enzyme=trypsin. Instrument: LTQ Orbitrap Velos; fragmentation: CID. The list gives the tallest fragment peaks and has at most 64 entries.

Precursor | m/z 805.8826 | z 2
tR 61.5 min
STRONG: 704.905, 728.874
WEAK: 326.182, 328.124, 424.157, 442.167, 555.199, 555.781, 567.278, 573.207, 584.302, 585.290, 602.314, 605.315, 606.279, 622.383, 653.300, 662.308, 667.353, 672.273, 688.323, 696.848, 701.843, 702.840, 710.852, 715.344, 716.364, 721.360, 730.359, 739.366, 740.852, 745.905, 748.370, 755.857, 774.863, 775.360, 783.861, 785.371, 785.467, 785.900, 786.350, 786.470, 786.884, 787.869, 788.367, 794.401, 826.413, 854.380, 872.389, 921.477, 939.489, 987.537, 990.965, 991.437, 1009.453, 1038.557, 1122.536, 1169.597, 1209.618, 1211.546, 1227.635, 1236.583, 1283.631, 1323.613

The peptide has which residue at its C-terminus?
The residue is aspartate (D).

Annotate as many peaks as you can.
- 328.124: y3 +HGD
- 442.167: y5 +GG
- 573.207: y6 +M
- 672.273: y7 +V
- 785.371: y8 +L
- 872.389: y9 +S
- 1009.453: y10 +H
- 1122.536: y11 +I
- 1236.583: y12 +N
- 1323.613: y13 +S
- 662.308: y13++
- 602.314: b6
- 739.366: b7 +H
- 826.413: b8 +S
- 939.489: b9 +L
- 1038.557: b10 +V
- 1169.597: b11 +M
- 1283.631: b13 +GG
- 710.852: b14++ +H
- 424.157: y5-H2O
- 555.199: y6-H2O
- 854.380: y9-H2O
- 991.437: y10-H2O
- 653.300: y13-H2O++
- 702.840: y14-H2O++
- 584.302: b6-H2O
- 585.290: b6-NH3
- 721.360: b7-H2O
- 921.477: b9-H2O
- 701.843: b14-H2O++
- 730.359: b15-H2O++

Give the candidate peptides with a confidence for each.
TSVSNIHSLVMGGHGD (near certain, 99%)